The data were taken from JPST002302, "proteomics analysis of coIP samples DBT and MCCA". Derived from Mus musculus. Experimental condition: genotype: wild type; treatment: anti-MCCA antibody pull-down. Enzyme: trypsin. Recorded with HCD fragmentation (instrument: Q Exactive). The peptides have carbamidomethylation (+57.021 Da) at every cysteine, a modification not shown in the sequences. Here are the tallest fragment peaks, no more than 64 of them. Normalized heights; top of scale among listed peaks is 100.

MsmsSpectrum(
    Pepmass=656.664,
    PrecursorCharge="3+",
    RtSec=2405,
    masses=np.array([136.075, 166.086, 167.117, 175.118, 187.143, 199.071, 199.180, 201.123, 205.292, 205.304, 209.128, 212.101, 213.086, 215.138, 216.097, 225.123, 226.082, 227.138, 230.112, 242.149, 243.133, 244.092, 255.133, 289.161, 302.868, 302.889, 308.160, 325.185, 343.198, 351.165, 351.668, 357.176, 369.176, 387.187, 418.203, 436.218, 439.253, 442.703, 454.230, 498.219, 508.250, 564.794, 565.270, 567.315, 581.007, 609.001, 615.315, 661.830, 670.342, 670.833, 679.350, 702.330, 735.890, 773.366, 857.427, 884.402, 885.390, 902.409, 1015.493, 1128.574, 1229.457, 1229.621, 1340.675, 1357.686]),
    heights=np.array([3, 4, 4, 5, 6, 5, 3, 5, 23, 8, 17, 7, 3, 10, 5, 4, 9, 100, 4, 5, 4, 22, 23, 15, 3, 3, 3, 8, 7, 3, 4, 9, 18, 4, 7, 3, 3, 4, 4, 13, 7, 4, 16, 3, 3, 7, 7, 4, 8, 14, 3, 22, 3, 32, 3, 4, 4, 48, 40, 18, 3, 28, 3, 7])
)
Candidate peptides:
1) (+26.02)-DLNELQTLIEAHFENR - 85%
2) other - 15%
PTMs: an acetaldehyde adduct on the N-terminus; Calculated monoisotopic mass: 1966.9749 Da; Share of listed intensity explained: 83%; Backbone bonds with an ion: 14 of 15; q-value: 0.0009
Fragment ions:
* 175.118 = y1
* 289.161 = y2
* 418.203 = y3
* 565.270 = y4
* 702.330 = y5
* 351.668 = y5(2+)
* 773.366 = y6
* 387.187 = y6(2+)
* 902.409 = y7
* 1015.493 = y8
* 508.250 = y8(2+)
* 1128.574 = y9
* 564.794 = y9(2+)
* 1229.621 = y10
* 615.315 = y10(2+)
* 1357.686 = y11
* 679.350 = y11(2+)
* 735.890 = y12(2+)
* 857.427 = y14(2+)
* 255.133 = b2
* 369.176 = b3
* 498.219 = b4
* 884.402 = y7-18
* 885.390 = y7-17
* 442.703 = y7-18(2+)
* 670.342 = y11-18(2+)
* 670.833 = y11-17(2+)
* 351.165 = b3-18
* 227.138 = a2
* 187.143 = TL-28 internal
* 212.101 = QT-18 internal
* 215.138 = TL internal
* 216.097 = NE-28 internal
* 225.123 = EL-18 internal
* 226.082 = NE-18 internal
* 230.112 = QT internal
* 242.149 = LQ internal
* 243.133 = EL internal
* 244.092 = NE internal
* 325.185 = LQT-18 internal
* 343.198 = LQT internal
* 357.176 = LNE internal